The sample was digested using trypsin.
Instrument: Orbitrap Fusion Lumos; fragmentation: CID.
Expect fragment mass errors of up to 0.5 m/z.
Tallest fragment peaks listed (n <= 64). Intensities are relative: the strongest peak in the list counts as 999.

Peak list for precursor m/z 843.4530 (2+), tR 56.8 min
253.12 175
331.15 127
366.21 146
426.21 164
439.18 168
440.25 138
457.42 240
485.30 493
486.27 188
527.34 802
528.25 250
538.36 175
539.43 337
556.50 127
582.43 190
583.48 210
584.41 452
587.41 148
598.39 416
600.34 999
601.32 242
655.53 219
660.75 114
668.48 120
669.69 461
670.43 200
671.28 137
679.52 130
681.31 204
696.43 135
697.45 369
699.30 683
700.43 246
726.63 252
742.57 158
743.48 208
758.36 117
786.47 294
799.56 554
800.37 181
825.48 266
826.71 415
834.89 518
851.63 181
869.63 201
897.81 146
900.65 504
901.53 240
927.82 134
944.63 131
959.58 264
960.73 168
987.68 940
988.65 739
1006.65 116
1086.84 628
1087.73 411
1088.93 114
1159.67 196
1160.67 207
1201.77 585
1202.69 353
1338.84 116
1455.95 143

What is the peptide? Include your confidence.
SFLHDVSTGSKPVVGR
ID confidence: near certain

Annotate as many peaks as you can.
ion	m/z
b5	600.34
y10	987.68
y5	527.34
y10 isotope	988.65
b6	699.30
y11	1086.84
y12	1201.77
y8	799.56
parent-H2O^2	834.89
y9	900.65
b4	485.30
y11 isotope	1087.73
y12 isotope	1202.69
b7	786.47
y14^2	726.63
y5 isotope	528.25
b6 isotope	700.43
b5 isotope	601.32
y9 isotope	901.53
a4	457.42
y6	655.53
b11	1159.67
b5-H2O	582.43
b4 isotope	486.27
y8 isotope	800.37
y7	742.57
b9	944.63
y3	331.15
y13	1338.84

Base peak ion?
The ion observed at m/z 600.34 is b5. It represents the first 5 residues (SFLHD), charge 1+.

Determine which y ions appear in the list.
y3, y5, y6, y7, y8, y9, y10, y11, y12, y13 and y14.

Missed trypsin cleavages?
No missed sites.